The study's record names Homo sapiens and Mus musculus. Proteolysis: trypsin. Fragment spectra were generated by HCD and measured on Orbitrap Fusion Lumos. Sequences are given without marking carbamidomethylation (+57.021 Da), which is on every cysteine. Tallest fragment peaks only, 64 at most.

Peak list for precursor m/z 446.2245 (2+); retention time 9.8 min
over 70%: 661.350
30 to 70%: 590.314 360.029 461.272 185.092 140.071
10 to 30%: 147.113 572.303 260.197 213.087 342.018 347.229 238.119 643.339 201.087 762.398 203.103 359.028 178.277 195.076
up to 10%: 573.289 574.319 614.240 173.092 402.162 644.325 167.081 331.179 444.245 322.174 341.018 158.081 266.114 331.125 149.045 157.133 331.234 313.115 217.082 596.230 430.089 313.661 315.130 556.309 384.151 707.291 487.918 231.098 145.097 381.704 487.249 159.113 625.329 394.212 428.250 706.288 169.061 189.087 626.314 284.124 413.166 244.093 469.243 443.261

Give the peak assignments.
  147.11 y1
  260.20 y2
  347.23 y3
  461.27 y4
  590.31 y5
  661.35 y6
  331.18 y6(2+)
  762.40 y7
  381.70 y7(2+)
  231.10 b2
  443.26 y4-H2O
  444.25 y4-NH3
  572.30 y5-H2O
  573.29 y5-NH3
  643.34 y6-H2O
  644.33 y6-NH3
  322.17 y6-H2O(2+)
  213.09 b2-H2O
  284.12 b3-H2O
  413.17 b4-H2O
  614.24 b6-H2O
  203.10 a2
  145.10 internal TA-CO
  173.09 internal TA
  201.09 internal AE
  244.09 internal EN
  313.12 internal ENS-H2O
  315.13 internal AEN
  331.13 internal ENS
  402.16 internal AENS

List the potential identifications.
ETAENSLK
Estimated probability: 0.99

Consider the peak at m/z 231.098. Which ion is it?
m/z 231.098 is b2: the first 2 residues (ET), charge 1+.

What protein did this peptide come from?
Heat shock protein 105 kDa (HSPH1, Q92598, Homo sapiens), residues 127 to 134.

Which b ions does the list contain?
b2.